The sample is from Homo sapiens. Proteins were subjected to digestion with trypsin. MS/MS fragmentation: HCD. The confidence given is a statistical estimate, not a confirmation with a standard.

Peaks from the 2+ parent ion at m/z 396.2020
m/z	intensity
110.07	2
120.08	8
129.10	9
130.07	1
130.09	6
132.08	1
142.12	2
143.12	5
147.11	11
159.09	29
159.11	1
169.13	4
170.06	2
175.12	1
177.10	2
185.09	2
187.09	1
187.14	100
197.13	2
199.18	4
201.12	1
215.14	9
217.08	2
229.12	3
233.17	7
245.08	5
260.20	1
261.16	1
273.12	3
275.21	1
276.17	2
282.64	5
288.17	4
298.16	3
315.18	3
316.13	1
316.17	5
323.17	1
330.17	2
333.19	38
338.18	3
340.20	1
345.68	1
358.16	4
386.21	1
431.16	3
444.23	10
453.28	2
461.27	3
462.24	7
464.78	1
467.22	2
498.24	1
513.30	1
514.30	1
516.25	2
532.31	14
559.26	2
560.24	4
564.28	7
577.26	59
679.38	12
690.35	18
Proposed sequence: TLDEWK (99%)
Theoretical neutral mass: 790.3861 Da
Precursor error: +4.2 ppm
Bond coverage: 5 of 5
Measured neutral mass: 790.389 Da
Marked peaks:
a2 187.14
y4 577.26
y2 333.19
imm W 159.09
y5 690.35
y1 147.11
y3-18 444.23
y1-18 129.10
b2 215.14
y3 462.24
y1-17 130.09
internal DE 245.08
y2-17 316.17
internal LDE 358.16
y4-17 560.24
internal DEW 431.16
internal LD 229.12
y2-18 315.18
y4-18 559.26
internal DE-28 217.08
b2-18 197.13
b3 330.17
y5^2 345.68
internal LD-28 201.12
internal EW 316.13